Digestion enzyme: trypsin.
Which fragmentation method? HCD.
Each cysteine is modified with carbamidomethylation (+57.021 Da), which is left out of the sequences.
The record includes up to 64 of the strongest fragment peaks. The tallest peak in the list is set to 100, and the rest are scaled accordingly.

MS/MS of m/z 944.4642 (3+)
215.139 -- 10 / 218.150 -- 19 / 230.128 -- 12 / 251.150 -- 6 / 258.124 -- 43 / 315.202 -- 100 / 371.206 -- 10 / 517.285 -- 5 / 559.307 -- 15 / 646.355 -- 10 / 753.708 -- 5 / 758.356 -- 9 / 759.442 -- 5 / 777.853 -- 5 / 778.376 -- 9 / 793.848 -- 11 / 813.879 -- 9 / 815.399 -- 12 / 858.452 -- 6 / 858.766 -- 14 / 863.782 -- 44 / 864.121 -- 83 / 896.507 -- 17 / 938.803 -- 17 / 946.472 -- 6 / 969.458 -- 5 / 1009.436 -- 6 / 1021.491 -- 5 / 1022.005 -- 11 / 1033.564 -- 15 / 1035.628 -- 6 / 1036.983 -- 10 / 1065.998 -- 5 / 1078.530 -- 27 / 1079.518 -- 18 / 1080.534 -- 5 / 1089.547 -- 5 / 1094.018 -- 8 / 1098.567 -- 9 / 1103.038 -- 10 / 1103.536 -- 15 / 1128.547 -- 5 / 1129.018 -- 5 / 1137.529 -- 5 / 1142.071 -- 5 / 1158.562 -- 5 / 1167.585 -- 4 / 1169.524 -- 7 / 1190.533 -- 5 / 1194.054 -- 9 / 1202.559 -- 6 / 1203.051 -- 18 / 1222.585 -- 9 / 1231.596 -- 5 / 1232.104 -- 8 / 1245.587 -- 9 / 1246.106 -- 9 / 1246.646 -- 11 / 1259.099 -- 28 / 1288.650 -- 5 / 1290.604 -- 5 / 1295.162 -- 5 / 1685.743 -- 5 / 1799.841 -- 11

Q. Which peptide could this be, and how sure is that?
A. AWLQQYHNQCQEVLHHISMIPAK, very likely

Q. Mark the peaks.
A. y3 = 315.202, b2 = 258.124, b20++ = 1259.099, y2 = 218.150, parent-NH3+++ = 938.803, y8 = 896.507, y9 = 1033.564, y18++ iso1 = 1103.536, y21+++ = 858.766, a2 = 230.128, b12++ = 793.848, b3 = 371.206, b16++ = 1036.983, y6 = 646.355, y18++ = 1103.038, b19-NH3++ = 1194.054, y20-NH3++ = 1222.585, y18-H2O++ = 1094.018, internal-LH = 251.150, b19++ = 1202.559, y7 = 759.442, y19-NH3++ = 1158.562, b13 = 1685.743, y17++ = 1021.491, y9++ = 517.285